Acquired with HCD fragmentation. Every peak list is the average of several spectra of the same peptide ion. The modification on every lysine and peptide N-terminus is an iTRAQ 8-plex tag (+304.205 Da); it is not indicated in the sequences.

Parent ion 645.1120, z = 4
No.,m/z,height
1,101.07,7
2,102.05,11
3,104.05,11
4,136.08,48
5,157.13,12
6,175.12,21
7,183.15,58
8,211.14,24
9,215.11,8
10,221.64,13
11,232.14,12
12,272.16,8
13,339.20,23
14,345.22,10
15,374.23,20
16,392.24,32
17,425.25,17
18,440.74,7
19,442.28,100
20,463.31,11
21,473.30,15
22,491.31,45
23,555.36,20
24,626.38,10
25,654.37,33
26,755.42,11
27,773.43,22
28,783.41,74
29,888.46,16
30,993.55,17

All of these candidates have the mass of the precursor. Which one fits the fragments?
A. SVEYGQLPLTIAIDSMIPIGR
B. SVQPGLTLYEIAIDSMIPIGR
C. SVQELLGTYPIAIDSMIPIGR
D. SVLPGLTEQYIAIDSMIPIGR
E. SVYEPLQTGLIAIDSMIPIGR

Option E. The counts of b and y ions that match are 11 for A, 10 for B, 10 for C, 10 for D and 13 for E.

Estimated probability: 99%
Peak labels:
101.07  Imm-Q
102.05  Imm-E
104.05  Imm-M
136.08  Imm-Y
175.12  y(1)+
183.15  int(PL-CO)
211.14  int(PL)
215.11  y(2)-NH3+
221.64  y(4)++
232.14  y(2)+
272.16  int(TGL)
339.20  int(PLQ)
345.22  y(3)+
392.24  b(1)+
425.25  y(4)-NH3+
442.28  y(4)+
463.31  a(2)+
473.30  b(2)-H2O+
491.31  b(2)+
555.36  y(5)+
626.38  a(3)+
654.37  b(3)+
755.42  y(7)-H2O+
773.43  y(7)+
783.41  b(4)+
888.46  y(8)+
993.55  b(6)+